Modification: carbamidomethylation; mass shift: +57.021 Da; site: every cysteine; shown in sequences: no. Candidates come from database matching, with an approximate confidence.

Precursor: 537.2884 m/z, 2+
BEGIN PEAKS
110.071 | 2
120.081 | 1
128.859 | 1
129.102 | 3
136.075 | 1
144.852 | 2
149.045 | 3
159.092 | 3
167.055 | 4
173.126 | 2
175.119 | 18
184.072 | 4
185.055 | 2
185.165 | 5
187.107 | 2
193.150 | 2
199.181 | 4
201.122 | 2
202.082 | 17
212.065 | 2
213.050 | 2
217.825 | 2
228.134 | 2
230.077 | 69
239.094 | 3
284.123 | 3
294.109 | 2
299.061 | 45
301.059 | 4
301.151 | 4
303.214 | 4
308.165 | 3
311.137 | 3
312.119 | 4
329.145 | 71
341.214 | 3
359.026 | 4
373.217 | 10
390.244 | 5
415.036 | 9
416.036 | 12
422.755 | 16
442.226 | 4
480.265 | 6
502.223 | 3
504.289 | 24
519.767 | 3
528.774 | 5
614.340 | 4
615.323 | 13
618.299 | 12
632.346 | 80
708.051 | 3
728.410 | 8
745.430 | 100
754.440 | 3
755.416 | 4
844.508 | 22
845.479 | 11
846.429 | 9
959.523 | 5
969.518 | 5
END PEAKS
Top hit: NDVIQNSKR
Confidence: 99%
Lower-ranked matches: nothing close
PTMs: none | Molecular formula: C43H76N16O16 | Precursor mass error: -0.3 ppm | Bond coverage: 8 of 8 | Observed mass: 1072.562 Da | Residues the ladder does not order: none
Explained peaks: y1 175.119, a2 202.082, b2-18 212.065, b2-17 213.050, b2 230.077, a3 301.151, y2 303.214, y5-17^2 308.165, b3-18 311.137, b3-17 312.119, b3 329.145, y6^2 373.217, y3 390.244, y7^2 422.755, b4 442.226, y8^2 480.265, y4 504.289, p-17^2 528.774, y5-18 614.340, y5-17 615.323, y5 632.346, y6-17 728.410, y6 745.430, y7 844.508, y8 959.523

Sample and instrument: The sample is from Homo sapiens. Peptides were fragmented with HCD.